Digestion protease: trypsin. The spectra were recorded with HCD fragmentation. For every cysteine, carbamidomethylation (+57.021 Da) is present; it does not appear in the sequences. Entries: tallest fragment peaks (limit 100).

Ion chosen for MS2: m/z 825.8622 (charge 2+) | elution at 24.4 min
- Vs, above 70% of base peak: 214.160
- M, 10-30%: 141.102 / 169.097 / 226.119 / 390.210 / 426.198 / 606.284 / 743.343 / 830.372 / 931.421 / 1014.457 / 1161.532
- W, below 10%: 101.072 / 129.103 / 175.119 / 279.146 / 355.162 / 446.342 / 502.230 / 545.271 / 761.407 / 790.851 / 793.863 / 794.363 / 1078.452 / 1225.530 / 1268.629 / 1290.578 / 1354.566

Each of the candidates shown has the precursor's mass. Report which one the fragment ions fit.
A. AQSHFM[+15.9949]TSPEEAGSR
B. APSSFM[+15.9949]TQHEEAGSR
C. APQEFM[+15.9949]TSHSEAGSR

C, which is APQEFM[+15.9949]TSHSEAGSR. Matched ions (b and y): 2 for A, 4 for B and 11 for C.

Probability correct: 99%
Assignments: [(175.119, "y1"), (390.210, "y4"), (606.284, "y6"), (743.343, "y7"), (830.372, "y8"), (931.421, "y9"), (1078.452, "y10"), (1225.530, "y11"), (1354.566, "y12"), (169.097, "b2"), (426.198, "b4"), (502.230, "y5-NH3"), (1014.457, "y10-CH4SO"), (1161.532, "y11-CH4SO"), (1290.578, "y12-CH4SO"), (279.146, "b3-H2O"), (141.102, "a2"), (793.863, "p-CH4SO^2+"), (355.162, "int PQE"), (101.072, "Imm-Q"), (794.363, "p-CH4SO^2+ isotope")]